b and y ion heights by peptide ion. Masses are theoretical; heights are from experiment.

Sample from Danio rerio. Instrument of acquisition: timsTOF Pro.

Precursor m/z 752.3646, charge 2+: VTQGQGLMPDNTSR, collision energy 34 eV
201.123:124 b2
262.151:96 y2
329.182:62 b3
363.199:88 y3
386.203:207 b4
477.242:324 y4
514.262:172 b5
571.283:69 b6
592.269:64 y5
684.367:120 b7
689.321:999 y6
815.408:85 b8
820.362:160 y7
933.446:107 y8
990.467:94 y9
1118.526:16 y10
1175.547:64 y11
1303.606:37 y12

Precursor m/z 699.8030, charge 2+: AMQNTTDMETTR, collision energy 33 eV
203.085:178 b2
276.167:455 y2
331.143:410 b3
377.214:812 y3
445.186:419 b4
506.257:553 y4
546.234:401 b5
637.297:999 y5
647.282:624 b6
752.324:553 y6
762.309:526 b7
853.372:937 y7
954.420:758 y8
1068.463:303 y9
1196.521:250 y10

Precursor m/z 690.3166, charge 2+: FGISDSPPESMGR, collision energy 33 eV
205.097:132 b2
232.140:175 y2
318.181:473 b3
363.181:333 y3
405.213:369 b4
450.213:172 y4
520.240:272 b5
579.255:79 y5
607.272:204 b6
676.308:304 y6
704.325:47 b7
773.361:999 y7
860.393:401 y8
975.420:175 y9
1062.452:211 y10
1175.536:97 y11
1232.558:47 y12

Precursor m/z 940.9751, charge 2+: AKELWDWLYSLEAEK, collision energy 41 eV
329.182:974 b3
347.193:721 y3
442.266:847 b4
476.235:999 y4
589.319:266 y5
628.345:329 b5
676.351:999 y6
743.372:531 b6
839.415:329 y7
929.452:734 b7
952.499:139 y8
1042.536:139 b8
1138.578:873 y9
1205.599:228 b9
1253.605:114 y10
1439.684:480 y11
1681.811:557 y13

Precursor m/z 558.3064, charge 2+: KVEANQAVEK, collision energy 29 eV
276.155:244 y2
357.213:256 b3
375.224:743 y3
428.250:512 b4
446.261:402 y4
542.293:134 b5
574.320:146 y5
670.352:914 b6
688.362:463 y6
741.389:999 b7
759.400:110 y7
840.457:292 b8
888.442:475 y8
969.500:122 b9
987.511:341 y9

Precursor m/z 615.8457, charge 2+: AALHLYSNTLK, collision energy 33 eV
361.245:206 y3
393.224:973 b4
475.287:116 y4
506.309:745 b5
562.320:354 y5
669.372:185 b6
725.383:999 y6
756.404:63 b7
838.467:687 y7
870.447:233 b8
971.495:116 b9
975.526:196 y8
1084.579:63 b10
1088.610:63 y9

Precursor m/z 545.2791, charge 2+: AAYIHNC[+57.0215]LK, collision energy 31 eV
260.197:365 y2
306.145:194 b3
420.228:447 y3
534.270:358 y4
556.288:149 b5
670.331:67 b6
671.329:999 y5
784.413:246 y6
830.361:403 b7
947.477:67 y7

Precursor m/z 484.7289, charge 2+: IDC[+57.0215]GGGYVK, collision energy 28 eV
229.118:394 b2
389.149:292 b3
409.245:135 y3
446.170:135 b4
466.266:367 y4
523.287:167 y5
560.213:254 b6
580.309:999 y6
740.340:761 y7
822.345:49 b8
855.367:886 y8

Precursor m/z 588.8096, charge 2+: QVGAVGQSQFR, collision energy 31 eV
228.134:154 b2
285.156:255 b3
322.187:208 y2
356.193:131 b4
450.246:50 y3
455.261:189 b5
512.283:104 b6
537.278:243 y4
640.341:35 b7
665.337:355 y5
722.358:999 y6
821.426:255 y7
892.464:120 y8
949.485:343 y9
1048.553:81 y10

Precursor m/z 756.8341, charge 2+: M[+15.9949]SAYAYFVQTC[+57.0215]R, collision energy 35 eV
306.112:229 b3
335.150:247 y2
436.197:447 y3
469.175:282 b4
540.212:229 b5
564.256:999 y4
663.324:388 y5
703.276:118 b6
810.393:206 y6
850.344:235 b7
973.456:182 y7
1044.493:200 y8
1207.557:53 y9
1278.594:59 y10

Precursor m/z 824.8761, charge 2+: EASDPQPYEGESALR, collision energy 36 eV
288.203:296 y2
359.240:357 y3
403.146:999 b4
446.272:357 y4
628.257:245 b6
632.336:204 y6
725.310:194 b7
761.379:265 y7
924.442:92 y8
1017.416:194 b9
1021.495:367 y9
1149.553:102 y10
1246.606:92 y11

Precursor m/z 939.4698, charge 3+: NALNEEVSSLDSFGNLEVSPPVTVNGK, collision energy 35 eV
318.177:911 y3
406.237:648 y8 2+
413.214:981 b4
518.293:158 y5
542.257:754 b5
563.809:929 y11 2+
620.351:473 y12 2+
671.299:158 b6
770.368:193 b7
811.467:561 y8
857.400:351 b8
898.499:842 y9
997.568:158 y10
1024.021:999 y20 2+
1057.516:333 b10
1073.555:666 y21 2+
1126.610:158 y11

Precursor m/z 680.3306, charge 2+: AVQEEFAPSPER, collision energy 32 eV
299.171:371 b3
401.214:131 y3
428.214:284 b4
488.246:999 y4
557.257:136 b5
585.299:273 y5
656.336:355 y6
704.325:153 b6
775.362:115 b7
803.405:333 y7
932.447:136 y8
1061.490:191 y9
1185.542:60 b11